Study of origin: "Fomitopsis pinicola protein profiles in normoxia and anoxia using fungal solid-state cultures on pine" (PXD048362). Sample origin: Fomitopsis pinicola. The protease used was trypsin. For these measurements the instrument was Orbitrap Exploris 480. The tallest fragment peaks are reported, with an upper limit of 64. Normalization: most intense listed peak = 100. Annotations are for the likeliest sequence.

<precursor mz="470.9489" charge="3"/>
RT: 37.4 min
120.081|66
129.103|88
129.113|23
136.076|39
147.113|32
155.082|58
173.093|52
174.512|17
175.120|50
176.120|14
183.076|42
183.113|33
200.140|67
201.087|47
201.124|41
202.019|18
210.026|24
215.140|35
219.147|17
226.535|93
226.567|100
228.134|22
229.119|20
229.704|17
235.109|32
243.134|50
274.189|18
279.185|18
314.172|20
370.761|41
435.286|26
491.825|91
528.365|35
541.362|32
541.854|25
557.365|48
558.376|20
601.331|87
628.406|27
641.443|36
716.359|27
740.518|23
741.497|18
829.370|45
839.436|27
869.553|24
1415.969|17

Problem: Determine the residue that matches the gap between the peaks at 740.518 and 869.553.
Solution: A gap of 129.035 fits glutamate (E), residue mass 129.043.

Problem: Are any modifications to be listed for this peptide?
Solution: No modification to report.

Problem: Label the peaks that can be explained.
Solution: y(1) at 175.120, y(4) at 528.365, y(5) at 641.443, y(6) at 740.518, y(6)^2 at 370.761, y(7) at 869.553, y(7)^2 at 435.286, y(8)^2 at 491.825, y(9)^2 at 541.362, b(2) at 201.087, b(2)-H2O at 183.076, a(2) at 173.093, immonium R at 129.113

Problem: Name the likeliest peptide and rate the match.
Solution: EAEVLEVLKKPR
Assignment confidence: 99%
Competing matches: none